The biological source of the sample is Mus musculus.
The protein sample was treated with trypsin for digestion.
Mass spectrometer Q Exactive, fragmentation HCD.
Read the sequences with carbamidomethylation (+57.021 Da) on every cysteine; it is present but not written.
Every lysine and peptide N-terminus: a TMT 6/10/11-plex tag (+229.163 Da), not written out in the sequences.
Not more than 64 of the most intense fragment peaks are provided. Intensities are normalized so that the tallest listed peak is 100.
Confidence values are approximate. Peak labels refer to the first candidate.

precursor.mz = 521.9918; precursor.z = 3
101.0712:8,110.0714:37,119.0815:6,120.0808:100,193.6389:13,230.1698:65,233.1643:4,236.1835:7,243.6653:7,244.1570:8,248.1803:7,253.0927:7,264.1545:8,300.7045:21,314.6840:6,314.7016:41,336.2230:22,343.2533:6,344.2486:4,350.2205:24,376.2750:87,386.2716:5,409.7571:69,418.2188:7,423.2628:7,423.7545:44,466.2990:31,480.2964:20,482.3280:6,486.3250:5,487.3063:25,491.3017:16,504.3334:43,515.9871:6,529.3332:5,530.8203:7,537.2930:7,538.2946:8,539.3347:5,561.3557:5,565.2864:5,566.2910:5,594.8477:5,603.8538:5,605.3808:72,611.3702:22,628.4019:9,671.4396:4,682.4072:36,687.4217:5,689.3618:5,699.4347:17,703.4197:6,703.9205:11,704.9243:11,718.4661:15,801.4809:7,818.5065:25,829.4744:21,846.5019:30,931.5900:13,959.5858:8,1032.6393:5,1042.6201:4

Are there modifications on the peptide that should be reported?
No, nothing to report.

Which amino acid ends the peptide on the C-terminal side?
Lysine, i.e. K.

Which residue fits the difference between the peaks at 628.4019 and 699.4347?
The match is alanine (A): gap 71.0328, residue mass 71.0371.

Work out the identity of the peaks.
| m/z | ion |
|---|---|
| 101.0712 | imm(Q) |
| 120.0808 | imm(F) |
| 193.6389 | b1 2+ |
| 230.1698 | cleaved tag |
| 244.1570 | y2-NH3 2+ |
| 314.7016 | b3 2+ |
| 350.2205 | b4 2+ |
| 376.2750 | y1 |
| 386.2716 | b1 |
| 423.7545 | b5 2+ |
| 480.2964 | b6 2+ |
| 482.3280 | b2-NH3 |
| 486.3250 | y2-H2O |
| 487.3063 | y2-NH3 |
| 504.3334 | y2 |
| 515.9871 | precursor-H2O 3+ |
| 530.8203 | b7 2+ |
| 594.8477 | b8 2+ |
| 605.3808 | y3 |
| 611.3702 | b3-NH3 |
| 628.4019 | b3 |
| 671.4396 | a4 |
| 682.4072 | b4-NH3 |
| 699.4347 | b4 |
| 718.4661 | y4 |
| 818.5065 | a5 |
| 829.4744 | b5-NH3 |
| 846.5019 | b5 |
| 931.5900 | a6 |
| 959.5858 | b6 |
| 1042.6201 | b7-H2O |

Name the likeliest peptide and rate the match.
RLEAFLTQK
Posterior probability: 0.99

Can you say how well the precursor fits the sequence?
Calculated m/z: 521.9923; error: -0.9 ppm.